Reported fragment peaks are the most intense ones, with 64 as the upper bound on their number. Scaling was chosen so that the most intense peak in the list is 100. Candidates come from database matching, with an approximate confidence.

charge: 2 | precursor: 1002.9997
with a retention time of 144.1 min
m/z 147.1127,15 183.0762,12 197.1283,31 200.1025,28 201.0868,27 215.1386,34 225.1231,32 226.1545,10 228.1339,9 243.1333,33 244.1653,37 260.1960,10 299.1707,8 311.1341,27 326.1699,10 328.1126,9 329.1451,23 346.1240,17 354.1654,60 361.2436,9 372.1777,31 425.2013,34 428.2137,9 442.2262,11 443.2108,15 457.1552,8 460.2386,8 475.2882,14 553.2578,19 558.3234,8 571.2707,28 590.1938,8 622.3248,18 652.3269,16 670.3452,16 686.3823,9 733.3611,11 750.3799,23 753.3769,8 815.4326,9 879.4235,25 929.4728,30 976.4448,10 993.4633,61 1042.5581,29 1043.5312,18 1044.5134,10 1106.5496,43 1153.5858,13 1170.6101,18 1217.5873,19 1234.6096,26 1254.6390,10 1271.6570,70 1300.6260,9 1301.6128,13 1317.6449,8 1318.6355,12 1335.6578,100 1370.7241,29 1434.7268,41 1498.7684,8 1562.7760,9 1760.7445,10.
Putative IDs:
- ELEAQVTQLNEQM[Oxidation]NTLK, probability 0.99
Modified residues: oxidation on M13 | Formula: C83H141N23O32S | Calculated monoisotopic mass: 2003.9834 Da | Precursor error: +0.7 ppm | Backbone bonds with an ion: 15 of 16 | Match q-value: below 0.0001 | Source protein: Microtubule-associated protein RP/EB family member 2 (mapre2, A7MC00) | Protein positions: 247-263 | Stretches of unproven order: E1-L2
Peak annotations: y1+ 147.1127; int EA-H2O 183.0762; int AQ 200.1025; int EA 201.0868; a2+ 215.1386; b2-H2O+ 225.1231; int QV 228.1339; b2+ 243.1333; y2+ 260.1960; int AQV 299.1707; int EAQ-H2O 311.1341; int EAQ 329.1451; b3-H2O+ 354.1654; y3+ 361.2436; b3+ 372.1777; b4-H2O+ 425.2013; int EAQV 428.2137; int LEAQ 442.2262; b4+ 443.2108; y4+ 475.2882; b5-H2O+ 553.2578; y5-CH4SO+ 558.3234; b5+ 571.2707; y5+ 622.3248; b6-H2O+ 652.3269; b6+ 670.3452; y6-CH4SO+ 686.3823; y6-NH3+ 733.3611; y6+ 750.3799; b7-H2O+ 753.3769; y7+ 879.4235; y16-H2O++ 929.4728; y8-NH3+ 976.4448; y8+ 993.4633; y9-CH4SO+ 1042.5581; y9+ 1106.5496; y10-CH4SO+ 1170.6101; y10-NH3+ 1217.5873; y10+ 1234.6096; y11-CH4SO+ 1271.6570; y11-H2O+ 1317.6449; y11-NH3+ 1318.6355; y11+ 1335.6578; y12-CH4SO+ 1370.7241; y12+ 1434.7268; y13+ 1562.7760

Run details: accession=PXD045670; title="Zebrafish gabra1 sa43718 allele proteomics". The sample is from Danio rerio. TCA precipitation, PreOmics iST tryptic digestion, C18 nanoLC (180 min gradient), Q Exactive Plus DDA top10 positive mode, label-free spectral counts. Conditions of this sample: material: whole brain homogenate. The digest was prepared with trypsin.